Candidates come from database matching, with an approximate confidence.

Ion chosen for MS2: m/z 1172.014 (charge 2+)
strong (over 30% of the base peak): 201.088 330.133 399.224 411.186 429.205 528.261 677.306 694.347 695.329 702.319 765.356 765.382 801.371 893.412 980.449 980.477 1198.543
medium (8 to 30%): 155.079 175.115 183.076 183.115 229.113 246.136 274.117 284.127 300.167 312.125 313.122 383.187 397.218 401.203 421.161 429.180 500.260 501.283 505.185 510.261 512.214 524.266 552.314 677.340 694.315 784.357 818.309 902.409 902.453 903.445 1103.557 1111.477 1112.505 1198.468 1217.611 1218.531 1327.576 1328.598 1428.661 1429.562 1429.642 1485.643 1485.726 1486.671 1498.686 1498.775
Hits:
1. EAEVVLC(cam)GGTESMSQAPYC(cam)VR 99%
Modified residues: carbamidomethylation on C7 and carbamidomethylation on C19 | Molecular formula: C96H155N27O35S3 | Calculated mass: 2342.0341 Da | Backbone bonds with an ion: 12 of 20 | Protein: 3-ketoacyl-CoA thiolase, mitochondrial (ACAA2, P42765) | Protein positions: 110-130 | Taxon: Homo sapiens | Observed mass: 2342.013 Da
Peak identities:
y5: 694.347
y6: 765.382
y7: 893.412
y8: 980.449
y10: 1198.543
y11: 1327.576
y13: 1485.643
b2: 201.088
b3: 330.133
b4: 429.205
b5: 528.261
b7: 801.371
y5-NH3: 677.306
b2-H2O: 183.076
b3-H2O: 312.125
b4-H2O: 411.186
b5-H2O: 510.261
a4: 401.203
int(AEVV): 399.224

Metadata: Source species: Homo sapiens. Proteolysis was carried out with trypsin. Tandem mass spectra were obtained on TripleTOF 5600.